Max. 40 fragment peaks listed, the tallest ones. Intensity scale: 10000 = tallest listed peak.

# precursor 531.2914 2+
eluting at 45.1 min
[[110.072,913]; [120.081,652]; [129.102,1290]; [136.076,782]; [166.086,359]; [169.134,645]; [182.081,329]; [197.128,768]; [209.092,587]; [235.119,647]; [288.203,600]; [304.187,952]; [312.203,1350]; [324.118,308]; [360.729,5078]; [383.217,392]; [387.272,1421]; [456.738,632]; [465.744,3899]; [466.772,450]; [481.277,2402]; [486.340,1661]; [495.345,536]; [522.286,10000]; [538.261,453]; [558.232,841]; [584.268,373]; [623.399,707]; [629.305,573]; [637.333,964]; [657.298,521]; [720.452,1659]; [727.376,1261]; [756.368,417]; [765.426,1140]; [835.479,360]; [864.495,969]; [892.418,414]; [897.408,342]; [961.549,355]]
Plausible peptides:
1) EPDPHVVRI (confidence 0.99)
PTMs: none
Theoretical neutral mass: 1060.5665 Da
Error: +1.6 ppm
Share of listed intensity explained: 67%
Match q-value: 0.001
Neutral mass: 1060.568 Da
Order not shown by the fragments: none
Fragment matches: 288.203 = y2, 387.272 = y3, 486.340 = y4, 623.399 = y5, 312.203 = y5++, 720.452 = y6, 360.729 = y6++, 835.479 = y7, 466.772 = y8++, 465.744 = b8++, 209.092 = b2-H2O, 324.118 = b3-H2O, 558.232 = b5-H2O, 657.298 = b6-H2O, 756.368 = b7-H2O, 456.738 = b8-H2O++, 522.286 = p-H2O++, 235.119 = internal-PH, 110.072 = imm H

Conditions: The sample originates from Homo sapiens. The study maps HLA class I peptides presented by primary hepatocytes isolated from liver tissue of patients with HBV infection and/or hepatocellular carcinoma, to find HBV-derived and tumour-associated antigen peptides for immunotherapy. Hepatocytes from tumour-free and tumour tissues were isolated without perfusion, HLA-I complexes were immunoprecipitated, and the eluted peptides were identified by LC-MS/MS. Sample details: extract: HLA-I bound peptides (immunoprecipitation). The peptides were measured without protease digestion. For these measurements the instrument was Orbitrap Fusion Lumos and fragmentation was done by HCD.